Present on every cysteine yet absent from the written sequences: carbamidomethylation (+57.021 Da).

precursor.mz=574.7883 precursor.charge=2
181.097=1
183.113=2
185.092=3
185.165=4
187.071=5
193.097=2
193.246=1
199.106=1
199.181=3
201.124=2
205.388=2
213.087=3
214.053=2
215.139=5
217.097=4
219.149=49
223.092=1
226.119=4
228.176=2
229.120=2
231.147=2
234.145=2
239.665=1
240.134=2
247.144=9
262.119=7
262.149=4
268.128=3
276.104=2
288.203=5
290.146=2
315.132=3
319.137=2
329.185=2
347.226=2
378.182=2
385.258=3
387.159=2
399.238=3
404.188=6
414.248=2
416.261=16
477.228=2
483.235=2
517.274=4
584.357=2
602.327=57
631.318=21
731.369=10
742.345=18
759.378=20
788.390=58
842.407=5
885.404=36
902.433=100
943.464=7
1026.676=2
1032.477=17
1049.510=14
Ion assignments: {"288.203": "y2 +IR", "416.261": "y3 +Q", "602.327": "y5 +GE", "731.369": "y6 +E", "788.390": "y7 +G", "902.433": "y8 +N", "1049.510": "y9 +F", "247.144": "b2 +VF", "399.238": "y3-NH3", "885.404": "y8-NH3", "1032.477": "y9-NH3", "219.149": "a2", "187.071": "internal GE", "262.119": "internal FN", "315.132": "internal GEQ"}
ID: VFNGEGEQIR (prob. 0.99)
Mods: none
Precursor mass error: -0.1 ppm
Intensity explained: 70%
Bond coverage: 7 of 9
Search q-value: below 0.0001
Precursor neutral mass: 1147.562 Da
Order not shown by the fragments: G6-E7, I9-R10

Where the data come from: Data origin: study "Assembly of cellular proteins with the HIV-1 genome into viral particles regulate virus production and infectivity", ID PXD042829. Species sampled: Homo sapiens. The sample: strain: SupT1; material: Flag immunoprecipitate from cell lysate. Proteolytic enzyme: trypsin. The peptides were measured on Q Exactive. The peak lists were processed by MaxQuant, which moves fragments of known charge to their 1+ m/z.